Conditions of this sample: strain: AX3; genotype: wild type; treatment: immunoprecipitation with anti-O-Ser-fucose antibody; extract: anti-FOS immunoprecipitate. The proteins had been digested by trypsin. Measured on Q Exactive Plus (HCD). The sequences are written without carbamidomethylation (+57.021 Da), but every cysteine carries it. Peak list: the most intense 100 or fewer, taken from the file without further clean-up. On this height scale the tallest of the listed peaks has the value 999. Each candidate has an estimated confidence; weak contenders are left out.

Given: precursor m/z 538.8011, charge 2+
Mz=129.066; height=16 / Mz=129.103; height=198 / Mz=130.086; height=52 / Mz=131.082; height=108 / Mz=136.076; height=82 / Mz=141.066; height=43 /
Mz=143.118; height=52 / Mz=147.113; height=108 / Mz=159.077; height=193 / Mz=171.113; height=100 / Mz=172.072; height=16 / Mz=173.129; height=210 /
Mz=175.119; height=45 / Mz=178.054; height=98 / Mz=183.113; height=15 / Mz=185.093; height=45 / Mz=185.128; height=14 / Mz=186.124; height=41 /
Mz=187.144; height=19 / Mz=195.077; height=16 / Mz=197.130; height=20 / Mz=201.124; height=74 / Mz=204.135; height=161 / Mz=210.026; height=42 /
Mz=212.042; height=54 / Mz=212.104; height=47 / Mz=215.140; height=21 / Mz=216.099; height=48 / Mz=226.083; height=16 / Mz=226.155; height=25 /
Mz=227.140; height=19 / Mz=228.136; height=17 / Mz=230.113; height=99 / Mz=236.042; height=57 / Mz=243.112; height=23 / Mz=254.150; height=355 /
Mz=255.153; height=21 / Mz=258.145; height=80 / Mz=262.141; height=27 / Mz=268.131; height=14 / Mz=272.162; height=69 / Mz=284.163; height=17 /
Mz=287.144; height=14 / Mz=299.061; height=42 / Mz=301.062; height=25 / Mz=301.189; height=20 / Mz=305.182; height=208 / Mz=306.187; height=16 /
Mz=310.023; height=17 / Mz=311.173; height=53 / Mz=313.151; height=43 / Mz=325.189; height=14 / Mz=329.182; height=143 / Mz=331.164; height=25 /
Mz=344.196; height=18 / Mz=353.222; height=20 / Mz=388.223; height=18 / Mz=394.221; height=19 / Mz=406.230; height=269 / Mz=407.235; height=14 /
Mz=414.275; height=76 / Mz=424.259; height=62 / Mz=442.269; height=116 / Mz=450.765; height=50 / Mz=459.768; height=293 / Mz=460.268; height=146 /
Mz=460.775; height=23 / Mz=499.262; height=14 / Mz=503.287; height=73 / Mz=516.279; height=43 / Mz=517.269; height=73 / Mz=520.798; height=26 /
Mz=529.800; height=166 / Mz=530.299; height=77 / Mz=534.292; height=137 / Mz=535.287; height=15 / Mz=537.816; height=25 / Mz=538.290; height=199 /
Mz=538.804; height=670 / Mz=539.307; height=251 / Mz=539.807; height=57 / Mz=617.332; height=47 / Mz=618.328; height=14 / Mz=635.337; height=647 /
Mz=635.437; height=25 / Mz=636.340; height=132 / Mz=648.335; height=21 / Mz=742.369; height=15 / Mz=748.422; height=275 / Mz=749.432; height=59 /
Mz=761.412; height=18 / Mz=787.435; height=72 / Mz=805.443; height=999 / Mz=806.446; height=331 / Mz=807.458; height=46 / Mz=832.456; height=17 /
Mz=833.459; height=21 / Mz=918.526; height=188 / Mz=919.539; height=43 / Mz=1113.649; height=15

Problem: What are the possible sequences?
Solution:
  ASLGLTQTTGK (secure)

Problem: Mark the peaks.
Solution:
| m/z | ion |
|---|---|
| 129.103 | y1-H2O |
| 130.086 | y1-NH3 |
| 131.082 | a2 |
| 141.066 | b2-H2O |
| 143.118 | internal LG-CO |
| 147.113 | y1 |
| 159.077 | b2 |
| 171.113 | internal LG |
| 173.129 | internal SL-CO |
| 183.113 | internal SL-H2O |
| 186.124 | y2-H2O |
| 187.144 | internal LT-CO |
| 197.130 | internal LT-H2O |
| 201.124 | internal SL |
| 204.135 | y2 |
| 212.104 | internal TQ-H2O |
| 215.140 | internal LT |
| 230.113 | internal TQ |
| 254.150 | b3-H2O |
| 255.153 | b3-H2O M+1 |
| 258.145 | internal SLG |
| 272.162 | b3 |
| 301.189 | a4 |
| 305.182 | y3 |
| 306.187 | y3 M+1 |
| 311.173 | b4-H2O |
| 313.151 | internal TQT-H2O |
| 329.182 | b4 |
| 331.164 | internal TQT |
| 388.223 | y4-H2O |
| 394.221 | y8-H2O²⁺ |
| 406.230 | y4 |
| 407.235 | y4 M+1 |
| 414.275 | a5 |
| 424.259 | b5-H2O |
| 442.269 | b5 |
| 450.765 | y9-H2O²⁺ |
| 459.768 | y9²⁺ |
| 460.268 | y9²⁺ M+1 |
| 503.287 | y10²⁺ |
| 516.279 | y5-H2O |
| 529.800 | precursor-H2O²⁺ |
| 530.299 | precursor-H2O²⁺ M+1 |
| 534.292 | y5 |
| 538.804 | precursor²⁺ |
| 539.307 | precursor²⁺ M+1 |
| 539.807 | precursor²⁺ M+2 |
| 617.332 | y6-H2O |
| 635.337 | y6 |
| 636.340 | y6 M+1 |
| 748.422 | y7 |
| 749.432 | y7 M+1 |
| 787.435 | y8-H2O |
| 805.443 | y8 |
| 806.446 | y8 M+1 |
| 918.526 | y9 |

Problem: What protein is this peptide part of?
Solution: Small COPII coat GTPase SAR1A (sarA, Q559R0), residues 143 to 153.

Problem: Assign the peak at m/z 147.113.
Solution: That peak, m/z 147.113, is y1: the last residue (K), charge 1+.